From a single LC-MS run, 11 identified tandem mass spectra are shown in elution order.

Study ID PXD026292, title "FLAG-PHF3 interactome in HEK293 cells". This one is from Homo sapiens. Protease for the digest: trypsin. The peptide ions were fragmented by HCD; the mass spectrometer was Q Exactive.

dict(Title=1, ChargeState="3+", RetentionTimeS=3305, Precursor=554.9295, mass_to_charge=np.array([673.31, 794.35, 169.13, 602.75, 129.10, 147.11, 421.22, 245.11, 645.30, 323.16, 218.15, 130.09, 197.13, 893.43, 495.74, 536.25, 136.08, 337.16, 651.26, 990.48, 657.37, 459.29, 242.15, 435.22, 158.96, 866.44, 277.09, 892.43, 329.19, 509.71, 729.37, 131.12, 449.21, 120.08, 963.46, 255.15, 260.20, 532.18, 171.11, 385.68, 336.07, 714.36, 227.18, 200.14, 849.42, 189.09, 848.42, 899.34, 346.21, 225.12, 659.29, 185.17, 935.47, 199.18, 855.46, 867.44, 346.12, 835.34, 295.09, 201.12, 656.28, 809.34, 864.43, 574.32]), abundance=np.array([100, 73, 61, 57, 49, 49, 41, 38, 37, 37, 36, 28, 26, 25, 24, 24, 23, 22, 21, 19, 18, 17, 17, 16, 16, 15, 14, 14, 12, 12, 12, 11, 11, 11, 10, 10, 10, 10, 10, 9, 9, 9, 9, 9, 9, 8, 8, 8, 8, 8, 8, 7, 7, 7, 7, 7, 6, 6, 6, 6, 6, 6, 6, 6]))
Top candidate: RYESHPVC[+45.9877]ADLQAK [99%]
Modified residues: methylthio (MMTS) blocking on C8 | Precursor mass error: +0.8 ppm | Matched intensity: 66% | Precursor neutral mass: 1661.767 Da
Peak annotations: y(1) 147.11, y(2) 218.15, y(3) 346.21, y(4) 459.29, y(5) 574.32, y(7) 794.35, y(8) 893.43, y(9) 990.48, y(9)++ 495.74, b(3) 449.21, b(4) 536.25, b(5) 673.31, b(5)++ 337.16, b(6)++ 385.68, b(7)++ 435.22, b(8)++ 509.71, b(10)++ 602.75, b(11)++ 659.29, y(1)-H2O 129.10, y(1)-NH3 130.09, y(2)-H2O 200.14, y(2)-NH3 201.12, y(3)-NH3 329.19, b(5)-NH3 656.28, a(3) 421.22, internal PV-CO 169.13, internal PV 197.13, internal LQ 242.15, internal C[+45.9877]AD 336.07, internal PVC[+45.9877] 346.12, Y immonium 136.08

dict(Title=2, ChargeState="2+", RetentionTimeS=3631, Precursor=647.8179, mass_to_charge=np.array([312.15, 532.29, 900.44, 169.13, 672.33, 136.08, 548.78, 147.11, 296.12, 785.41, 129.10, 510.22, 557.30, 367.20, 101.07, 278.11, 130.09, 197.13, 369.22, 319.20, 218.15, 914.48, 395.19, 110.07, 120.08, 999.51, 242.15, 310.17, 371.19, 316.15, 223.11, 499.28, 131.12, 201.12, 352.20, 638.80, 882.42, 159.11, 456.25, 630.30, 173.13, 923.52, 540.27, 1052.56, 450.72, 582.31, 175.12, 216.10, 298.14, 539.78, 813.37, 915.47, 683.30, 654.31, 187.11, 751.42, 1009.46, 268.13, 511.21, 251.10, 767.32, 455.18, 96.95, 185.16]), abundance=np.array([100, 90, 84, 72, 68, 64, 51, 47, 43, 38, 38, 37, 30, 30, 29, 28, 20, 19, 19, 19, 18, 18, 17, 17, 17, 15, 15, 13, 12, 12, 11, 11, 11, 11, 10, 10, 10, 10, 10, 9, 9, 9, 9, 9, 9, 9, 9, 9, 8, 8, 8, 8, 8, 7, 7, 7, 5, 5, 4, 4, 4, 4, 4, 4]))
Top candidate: [-17.0265]-QSPVDIDTHTAK [99%]
Modified residues: cyclisation to pyroglutamate on the N-terminus | Precursor mass error: +0.9 ppm | Matched intensity: 67% | Precursor neutral mass: 1293.621 Da
Peak annotations: y(1) 147.11, y(2) 218.15, y(3) 319.20, y(4) 456.25, y(5) 557.30, y(6) 672.33, y(7) 785.41, y(8) 900.44, y(8)++ 450.72, y(9) 999.51, y(10)++ 548.78, b(3) 296.12, b(4) 395.19, b(5) 510.22, y(1)-H2O 129.10, y(1)-NH3 130.09, y(2)-NH3 201.12, y(5)-NH3 540.27, y(6)-H2O 654.31, y(8)-H2O 882.42, y(10)-H2O++ 539.78, b(3)-H2O 278.11, a(3) 268.13, a(4) 367.20, p-H2O++ 638.80, internal PV-CO 169.13, internal PV 197.13, internal PVD 312.15, internal DTHT 455.18, Q immonium 101.07, H immonium 110.07

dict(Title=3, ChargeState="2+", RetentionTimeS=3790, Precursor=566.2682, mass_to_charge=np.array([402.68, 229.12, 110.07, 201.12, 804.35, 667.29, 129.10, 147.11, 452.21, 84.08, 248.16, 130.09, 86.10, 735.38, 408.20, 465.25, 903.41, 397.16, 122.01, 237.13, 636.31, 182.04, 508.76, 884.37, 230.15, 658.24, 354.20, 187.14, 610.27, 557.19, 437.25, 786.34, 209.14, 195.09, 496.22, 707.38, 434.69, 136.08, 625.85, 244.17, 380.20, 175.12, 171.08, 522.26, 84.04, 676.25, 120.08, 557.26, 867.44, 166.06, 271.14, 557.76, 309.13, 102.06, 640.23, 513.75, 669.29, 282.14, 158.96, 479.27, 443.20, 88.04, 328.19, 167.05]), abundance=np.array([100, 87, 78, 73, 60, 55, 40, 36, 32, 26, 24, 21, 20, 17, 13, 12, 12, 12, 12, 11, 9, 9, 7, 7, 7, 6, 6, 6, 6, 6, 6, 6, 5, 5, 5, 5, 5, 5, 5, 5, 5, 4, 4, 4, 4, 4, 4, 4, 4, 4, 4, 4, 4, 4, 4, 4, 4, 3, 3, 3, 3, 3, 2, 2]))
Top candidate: DLVHGNVC[+45.9877]TK [99%]
Modified residues: methylthio (MMTS) blocking on C8 | Precursor mass error: +0.5 ppm | Matched intensity: 87% | Precursor neutral mass: 1130.522 Da
Peak annotations: y(1) 147.11, y(2) 248.16, y(3) 397.16, y(4) 496.22, y(5) 610.27, y(6) 667.29, y(7) 804.35, y(7)++ 402.68, y(8) 903.41, y(8)++ 452.21, y(9)++ 508.76, b(2) 229.12, b(3) 328.19, b(4) 465.25, b(5) 522.26, b(6) 636.31, b(7) 735.38, b(8) 884.37, y(1)-H2O 129.10, y(1)-NH3 130.09, y(2)-H2O 230.15, y(7)-H2O 786.34, y(8)-H2O++ 443.20, a(1) 88.04, a(2) 201.12, a(4) 437.25, a(7) 707.38, p-H2O++ 557.26, p-NH3++ 557.76, internal HG 195.09, internal VH-CO 209.14, internal VH 237.13, internal GNV 271.14, internal HGN 309.13, internal VHGN 408.20, K-NH3 immonium 84.08, L/I immonium 86.10, H immonium 110.07

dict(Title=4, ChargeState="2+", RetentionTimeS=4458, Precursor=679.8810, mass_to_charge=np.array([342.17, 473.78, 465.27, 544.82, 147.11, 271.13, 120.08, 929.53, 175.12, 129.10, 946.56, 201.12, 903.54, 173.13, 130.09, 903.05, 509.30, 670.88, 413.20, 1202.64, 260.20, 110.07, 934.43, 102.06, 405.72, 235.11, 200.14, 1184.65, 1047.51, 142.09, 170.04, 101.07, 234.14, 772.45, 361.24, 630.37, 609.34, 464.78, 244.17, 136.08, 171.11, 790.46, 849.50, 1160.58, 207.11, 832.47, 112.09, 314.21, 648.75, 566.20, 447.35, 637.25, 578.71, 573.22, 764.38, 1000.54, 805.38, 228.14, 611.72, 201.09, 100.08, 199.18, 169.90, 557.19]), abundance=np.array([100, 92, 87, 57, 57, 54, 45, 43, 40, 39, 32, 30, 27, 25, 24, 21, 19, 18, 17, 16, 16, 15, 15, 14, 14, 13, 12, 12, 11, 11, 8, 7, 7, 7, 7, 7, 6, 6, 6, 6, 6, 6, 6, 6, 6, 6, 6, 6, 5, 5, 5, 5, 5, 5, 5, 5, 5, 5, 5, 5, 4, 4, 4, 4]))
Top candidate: [+42.0106]-VEAAPPGPGPLRR [99%]
Modified residues: acetylation on the N-terminus | Precursor mass error: +0.6 ppm | Matched intensity: 53% | Precursor neutral mass: 1357.747 Da
Peak annotations: y(1) 175.12, y(8) 849.50, y(9) 946.56, y(9)++ 473.78, y(10)++ 509.30, y(11)++ 544.82, y(12)++ 609.34, b(1) 142.09, b(2) 271.13, b(3) 342.17, b(4) 413.20, b(12) 1184.65, y(8)-NH3 832.47, y(9)-NH3 929.53, y(9)-NH3++ 465.27, p-H2O++ 670.88, internal EA 201.09, E immonium 102.06, R-NH3 immonium 112.09

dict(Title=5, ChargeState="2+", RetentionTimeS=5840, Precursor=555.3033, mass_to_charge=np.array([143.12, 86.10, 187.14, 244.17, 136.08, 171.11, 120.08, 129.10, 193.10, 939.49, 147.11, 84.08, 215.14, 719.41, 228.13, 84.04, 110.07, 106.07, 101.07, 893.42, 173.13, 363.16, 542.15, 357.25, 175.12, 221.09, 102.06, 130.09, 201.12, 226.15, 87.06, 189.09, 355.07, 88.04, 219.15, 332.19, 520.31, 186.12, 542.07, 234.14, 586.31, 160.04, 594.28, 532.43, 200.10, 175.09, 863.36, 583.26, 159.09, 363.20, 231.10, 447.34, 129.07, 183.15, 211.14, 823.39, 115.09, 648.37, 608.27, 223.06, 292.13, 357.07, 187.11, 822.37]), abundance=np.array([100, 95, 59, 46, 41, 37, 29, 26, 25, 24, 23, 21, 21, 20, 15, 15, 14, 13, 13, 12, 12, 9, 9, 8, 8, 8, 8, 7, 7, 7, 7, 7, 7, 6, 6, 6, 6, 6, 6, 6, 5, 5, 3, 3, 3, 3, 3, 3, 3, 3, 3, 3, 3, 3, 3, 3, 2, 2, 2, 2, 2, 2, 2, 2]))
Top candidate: GLGYAQYLPK [99%]
Modified residues: none | Precursor mass error: +0.3 ppm | Matched intensity: 65% | Precursor neutral mass: 1108.592 Da
Peak annotations: y(1) 147.11, y(2) 244.17, y(3) 357.25, y(4) 520.31, y(5) 648.37, y(6) 719.41, y(8) 939.49, b(2) 171.11, b(3) 228.13, y(1)-H2O 129.10, y(1)-NH3 130.09, y(2)-H2O 226.15, a(2) 143.12, internal LP-CO 183.15, internal GY-CO 193.10, internal AQ 200.10, internal LP 211.14, internal GY 221.09, internal QY 292.13, internal YAQ 363.16, Q-NH3 immonium 84.04, K-NH3 immonium 84.08, L/I immonium 86.10, Q immonium 101.07, Y immonium 136.08

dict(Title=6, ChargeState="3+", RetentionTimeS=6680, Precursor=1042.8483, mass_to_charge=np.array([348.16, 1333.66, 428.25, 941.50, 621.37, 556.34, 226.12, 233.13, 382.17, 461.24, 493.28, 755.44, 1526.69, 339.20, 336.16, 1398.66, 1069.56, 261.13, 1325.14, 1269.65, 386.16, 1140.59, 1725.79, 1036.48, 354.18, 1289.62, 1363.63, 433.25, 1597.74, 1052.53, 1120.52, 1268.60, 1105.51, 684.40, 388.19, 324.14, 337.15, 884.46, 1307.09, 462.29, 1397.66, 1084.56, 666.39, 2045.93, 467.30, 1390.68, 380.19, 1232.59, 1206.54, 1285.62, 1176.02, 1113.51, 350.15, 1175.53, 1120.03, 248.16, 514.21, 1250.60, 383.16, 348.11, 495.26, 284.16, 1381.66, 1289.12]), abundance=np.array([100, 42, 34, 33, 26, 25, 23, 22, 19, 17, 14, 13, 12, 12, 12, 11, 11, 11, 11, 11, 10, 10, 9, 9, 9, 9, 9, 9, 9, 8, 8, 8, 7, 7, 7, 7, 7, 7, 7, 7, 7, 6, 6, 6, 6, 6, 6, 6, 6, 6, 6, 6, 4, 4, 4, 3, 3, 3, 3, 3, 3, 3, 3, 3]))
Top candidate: TVM[+15.9949]IPGPQLKPEEEYEEAQGEAQKPQLA [90%]
Modified residues: oxidation on M3 | Precursor mass error: +0.1 ppm | Matched intensity: 67% | Precursor neutral mass: 3125.523 Da
Peak annotations: y(4) 428.25, y(5) 556.34, y(6) 684.40, y(7) 755.44, y(9) 941.50, y(10) 1069.56, y(11) 1140.59, y(12) 1269.65, y(18) 2045.93, y(24)++ 1333.66, b(3) 348.16, b(4) 461.24, b(25)++ 1398.66, y(10)-NH3 1052.53, y(13)-NH3 1381.66, y(24)-NH3++ 1325.14, b(3)-CH4SO 284.16, b(20)-NH3++ 1113.51, a(4) 433.25, internal PQ 226.12, internal M[+15.9949]I-CO 233.13, internal M[+15.9949]I 261.13, internal PQL 339.20, internal PGPQ 380.19, internal EAQG 386.16, internal PQLK 467.30, internal PGPQL 493.28, internal PGPQLK 621.37

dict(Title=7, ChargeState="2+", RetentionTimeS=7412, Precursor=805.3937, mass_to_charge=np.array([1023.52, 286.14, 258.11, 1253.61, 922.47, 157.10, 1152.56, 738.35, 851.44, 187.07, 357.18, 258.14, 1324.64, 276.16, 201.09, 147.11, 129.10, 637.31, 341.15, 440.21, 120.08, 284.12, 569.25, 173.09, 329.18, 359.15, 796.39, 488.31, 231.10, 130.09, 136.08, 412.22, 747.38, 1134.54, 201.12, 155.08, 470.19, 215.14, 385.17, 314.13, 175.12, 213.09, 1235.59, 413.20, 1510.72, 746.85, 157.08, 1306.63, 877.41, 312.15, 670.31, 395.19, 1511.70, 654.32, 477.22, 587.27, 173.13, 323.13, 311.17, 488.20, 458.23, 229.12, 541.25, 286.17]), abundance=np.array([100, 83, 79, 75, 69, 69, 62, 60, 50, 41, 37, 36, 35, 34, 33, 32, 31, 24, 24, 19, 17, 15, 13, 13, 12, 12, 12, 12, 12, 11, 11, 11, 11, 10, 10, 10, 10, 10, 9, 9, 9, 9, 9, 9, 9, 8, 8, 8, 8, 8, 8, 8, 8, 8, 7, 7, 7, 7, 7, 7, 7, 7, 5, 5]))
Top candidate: VGEATETALTC[+45.9877]LVEK [99%]
Modified residues: methylthio (MMTS) blocking on C11 | Precursor mass error: -0.7 ppm | Matched intensity: 84% | Precursor neutral mass: 1608.773 Da
Peak annotations: y(1) 147.11, y(2) 276.16, y(4) 488.31, y(5) 637.31, y(6) 738.35, y(7) 851.44, y(8) 922.47, y(9) 1023.52, y(10) 1152.56, y(11) 1253.61, y(12) 1324.64, y(14) 1510.72, b(2) 157.10, b(3) 286.14, b(4) 357.18, b(5) 458.23, b(6) 587.27, y(1)-NH3 130.09, y(10)-H2O 1134.54, y(11)-H2O 1235.59, y(12)-H2O 1306.63, b(5)-H2O 440.21, b(6)-H2O 569.25, b(7)-H2O 670.31, a(2) 129.10, a(3) 258.14, a(4) 329.18, p-H2O++ 796.39, internal AT-H2O 155.08, internal AT 173.09, internal GE 187.07, internal EA 201.09, internal VE-CO 201.12, internal TE-H2O 213.09, internal LT 215.14, internal VE 229.12, internal TE 231.10, internal GEA 258.11, internal GEAT 359.15, internal LTC[+45.9877]L 477.22

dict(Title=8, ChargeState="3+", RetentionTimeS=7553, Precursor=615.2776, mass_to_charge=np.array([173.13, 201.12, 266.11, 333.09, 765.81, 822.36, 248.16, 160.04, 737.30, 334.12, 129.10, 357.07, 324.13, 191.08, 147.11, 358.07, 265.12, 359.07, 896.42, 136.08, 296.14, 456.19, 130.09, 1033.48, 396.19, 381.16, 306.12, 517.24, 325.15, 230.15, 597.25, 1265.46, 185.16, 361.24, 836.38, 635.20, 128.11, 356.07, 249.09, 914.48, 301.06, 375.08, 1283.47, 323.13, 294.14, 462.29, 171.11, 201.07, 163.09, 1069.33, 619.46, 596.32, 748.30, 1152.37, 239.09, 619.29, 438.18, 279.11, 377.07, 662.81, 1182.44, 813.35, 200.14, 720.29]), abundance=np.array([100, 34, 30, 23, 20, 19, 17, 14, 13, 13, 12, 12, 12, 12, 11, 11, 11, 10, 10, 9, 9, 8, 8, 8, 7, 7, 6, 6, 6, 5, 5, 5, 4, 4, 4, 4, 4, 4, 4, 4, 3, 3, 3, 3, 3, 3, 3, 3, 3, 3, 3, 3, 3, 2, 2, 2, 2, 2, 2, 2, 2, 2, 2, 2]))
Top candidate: TVIGC[+45.9877]SGFHGDC[+45.9877]LTLTK [99%]
Modified residues: methylthio (MMTS) blocking on C5 and methylthio (MMTS) blocking on C12 | Precursor mass error: -1.5 ppm | Matched intensity: 50% | Precursor neutral mass: 1842.811 Da
Peak annotations: y(1) 147.11, y(2) 248.16, y(3) 361.24, y(4) 462.29, y(8) 896.42, y(9) 1033.48, y(9)++ 517.24, y(11)++ 619.29, y(12)++ 662.81, y(13)++ 737.30, y(14)++ 765.81, y(15)++ 822.36, b(2) 201.12, y(1)-H2O 129.10, y(1)-NH3 130.09, y(2)-H2O 230.15, y(15)-H2O++ 813.35, a(2) 173.13, internal IG 171.11

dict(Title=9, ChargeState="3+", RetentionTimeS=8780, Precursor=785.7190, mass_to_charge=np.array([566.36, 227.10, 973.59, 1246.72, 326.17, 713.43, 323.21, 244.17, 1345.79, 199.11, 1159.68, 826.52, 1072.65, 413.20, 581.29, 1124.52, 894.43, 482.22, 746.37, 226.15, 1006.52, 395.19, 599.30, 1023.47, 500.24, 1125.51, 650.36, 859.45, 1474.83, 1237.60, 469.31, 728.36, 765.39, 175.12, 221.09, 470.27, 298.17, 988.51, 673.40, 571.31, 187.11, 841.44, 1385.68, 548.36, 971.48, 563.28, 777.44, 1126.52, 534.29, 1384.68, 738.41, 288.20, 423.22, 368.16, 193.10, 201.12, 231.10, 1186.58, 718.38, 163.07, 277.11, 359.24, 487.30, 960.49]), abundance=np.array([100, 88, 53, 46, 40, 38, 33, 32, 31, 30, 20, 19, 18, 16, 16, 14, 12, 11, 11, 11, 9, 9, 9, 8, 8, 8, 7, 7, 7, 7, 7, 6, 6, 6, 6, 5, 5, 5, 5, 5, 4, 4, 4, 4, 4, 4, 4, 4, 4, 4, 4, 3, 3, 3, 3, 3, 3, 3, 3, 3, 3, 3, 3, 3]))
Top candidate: SVNESLNNLFITEEDYQALR [90%]
Modified residues: none | Precursor mass error: -1.6 ppm | Matched intensity: 11% | Precursor neutral mass: 2354.135 Da
Peak annotations: y(1) 175.12, y(2) 288.20, y(3) 359.24, y(4) 487.30, y(5) 650.36, y(6) 765.39, y(7) 894.43, y(8) 1023.47, y(9) 1124.52, y(10) 1237.60, y(11) 1384.68, b(2) 187.11, b(9) 971.48, y(4)-NH3 470.27, y(11) iso1 1385.68

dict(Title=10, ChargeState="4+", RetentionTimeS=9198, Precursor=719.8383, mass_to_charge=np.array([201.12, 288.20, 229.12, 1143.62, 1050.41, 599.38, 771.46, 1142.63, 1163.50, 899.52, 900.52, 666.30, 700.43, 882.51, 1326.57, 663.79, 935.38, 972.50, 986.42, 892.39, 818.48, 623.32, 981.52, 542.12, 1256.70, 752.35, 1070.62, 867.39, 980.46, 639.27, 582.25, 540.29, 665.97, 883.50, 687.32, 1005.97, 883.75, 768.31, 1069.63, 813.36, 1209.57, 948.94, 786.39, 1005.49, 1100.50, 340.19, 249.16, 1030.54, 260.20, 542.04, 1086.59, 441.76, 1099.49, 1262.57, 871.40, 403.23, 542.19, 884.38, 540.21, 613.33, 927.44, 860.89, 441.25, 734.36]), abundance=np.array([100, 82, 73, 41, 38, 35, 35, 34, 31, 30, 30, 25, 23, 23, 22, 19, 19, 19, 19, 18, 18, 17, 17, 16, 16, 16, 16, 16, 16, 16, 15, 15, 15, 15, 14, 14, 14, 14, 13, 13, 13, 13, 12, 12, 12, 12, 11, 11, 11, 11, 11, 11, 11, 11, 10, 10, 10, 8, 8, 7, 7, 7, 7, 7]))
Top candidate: VEESGEHVILGTGELYLDC[+45.9877]VM[+15.9949]HDLR [99%]
Modified residues: methylthio (MMTS) blocking on C19 and oxidation on M21 | Precursor mass error: +1.8 ppm | Matched intensity: 48% | Precursor neutral mass: 2875.324 Da
Peak annotations: y(2) 288.20, y(3) 403.23, y(4) 540.29, y(5) 687.32, y(6) 786.39, y(7) 935.38, y(8) 1050.41, y(9) 1163.50, y(9)++ 582.25, y(10) 1326.57, y(10)++ 663.79, y(13)++ 813.36, y(15)++ 892.39, y(16)++ 948.94, y(17)++ 1005.49, b(2) 229.12, b(7) 768.31, b(8) 867.39, b(9) 980.46, y(7)-CH4SO 871.40, y(8)-CH4SO 986.42, y(9)-CH4SO 1099.49, a(2) 201.12, y(9)-CH4SO iso1 1100.50

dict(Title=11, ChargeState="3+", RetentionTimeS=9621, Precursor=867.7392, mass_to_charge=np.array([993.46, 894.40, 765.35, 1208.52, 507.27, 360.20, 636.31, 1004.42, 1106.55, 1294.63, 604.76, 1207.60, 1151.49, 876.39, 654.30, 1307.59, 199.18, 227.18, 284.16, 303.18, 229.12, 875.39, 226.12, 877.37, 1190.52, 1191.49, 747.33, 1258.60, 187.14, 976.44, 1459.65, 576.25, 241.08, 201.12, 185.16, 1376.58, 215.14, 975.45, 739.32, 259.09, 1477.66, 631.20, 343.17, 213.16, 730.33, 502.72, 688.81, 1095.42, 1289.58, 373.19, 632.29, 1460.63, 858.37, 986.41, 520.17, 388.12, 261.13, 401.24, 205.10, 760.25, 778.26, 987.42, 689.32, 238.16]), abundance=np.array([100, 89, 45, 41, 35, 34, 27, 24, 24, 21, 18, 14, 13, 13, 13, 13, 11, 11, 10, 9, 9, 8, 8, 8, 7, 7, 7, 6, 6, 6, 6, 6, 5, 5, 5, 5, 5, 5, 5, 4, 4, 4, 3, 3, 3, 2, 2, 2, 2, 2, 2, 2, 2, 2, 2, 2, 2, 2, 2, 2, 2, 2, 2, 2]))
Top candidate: LLEEM[+15.9949]DQEFGVSTLVEEEFGQR [99%]
Modified residues: oxidation on M5 | Precursor mass error: +0.2 ppm | Matched intensity: 84% | Precursor neutral mass: 2600.196 Da
Peak annotations: y(2) 303.18, y(3) 360.20, y(4) 507.27, y(5) 636.31, y(6) 765.35, y(7) 894.40, y(8) 993.46, y(9) 1106.55, y(10) 1207.60, y(11) 1294.63, b(2) 227.18, b(5) 632.29, b(7) 875.39, b(8) 1004.42, b(9) 1151.49, b(10) 1208.52, b(11) 1307.59, y(3)-NH3 343.17, y(7)-H2O 876.39, y(7)-NH3 877.37, y(8)-H2O 975.45, y(8)-NH3 976.44, b(8)-H2O 986.41, b(10)-H2O 1190.52, b(10)-NH3 1191.49, b(11)-H2O 1289.58, b(13)-H2O 1477.66, a(2) 199.18, internal LV-CO 185.16, internal TL-CO 187.14, internal VE-CO 201.12, internal FG 205.10, internal LV 213.16, internal TL 215.14, internal VE 229.12, internal EE-H2O 241.08, internal EE 259.09, internal VSTL 401.24, internal EM[+15.9949]DQ 520.17